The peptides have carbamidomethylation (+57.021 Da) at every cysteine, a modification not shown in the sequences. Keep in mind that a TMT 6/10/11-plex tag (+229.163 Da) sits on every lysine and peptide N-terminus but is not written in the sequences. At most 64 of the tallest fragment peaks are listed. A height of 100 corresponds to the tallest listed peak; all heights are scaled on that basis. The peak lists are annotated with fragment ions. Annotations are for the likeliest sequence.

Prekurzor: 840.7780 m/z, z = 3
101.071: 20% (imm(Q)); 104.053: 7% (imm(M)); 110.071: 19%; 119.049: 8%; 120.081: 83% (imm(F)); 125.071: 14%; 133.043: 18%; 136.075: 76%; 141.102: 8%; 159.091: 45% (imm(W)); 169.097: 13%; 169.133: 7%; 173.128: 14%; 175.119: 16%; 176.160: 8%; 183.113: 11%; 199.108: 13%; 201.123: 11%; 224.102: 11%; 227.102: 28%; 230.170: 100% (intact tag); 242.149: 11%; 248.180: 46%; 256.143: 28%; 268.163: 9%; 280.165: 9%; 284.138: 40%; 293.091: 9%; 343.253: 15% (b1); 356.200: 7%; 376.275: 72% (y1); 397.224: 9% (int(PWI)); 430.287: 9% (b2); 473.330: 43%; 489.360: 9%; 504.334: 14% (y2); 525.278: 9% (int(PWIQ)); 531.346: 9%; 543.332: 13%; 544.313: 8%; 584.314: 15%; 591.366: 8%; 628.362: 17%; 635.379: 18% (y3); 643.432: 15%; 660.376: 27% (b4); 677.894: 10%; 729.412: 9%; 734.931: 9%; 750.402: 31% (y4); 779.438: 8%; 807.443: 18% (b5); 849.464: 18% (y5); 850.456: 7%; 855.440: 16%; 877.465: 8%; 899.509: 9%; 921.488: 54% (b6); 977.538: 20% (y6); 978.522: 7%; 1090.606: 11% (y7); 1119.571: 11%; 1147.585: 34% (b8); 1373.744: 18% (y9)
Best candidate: LSTEFNPEPWIQVDMQK - secure
Molecular formula: C109[13C]8H180N24[15N]2O33S | Calculated mass: 2519.3136 Da | Share of listed intensity explained: 49% | Backbone bonds with an ion: 13 of 16 | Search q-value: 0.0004 | Source protein: Coagulation factor V (F5, Q28107) | Protein positions: 1940-1956 | Protein's organism: Bos taurus | Order taken from the database: T3-E4, P7-E8, P9-W10

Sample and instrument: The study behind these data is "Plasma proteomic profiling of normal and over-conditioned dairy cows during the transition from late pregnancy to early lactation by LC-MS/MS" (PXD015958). Sample species: Bos taurus. The proteins were cleaved with trypsin. Note that the instrument was Q Exactive Plus.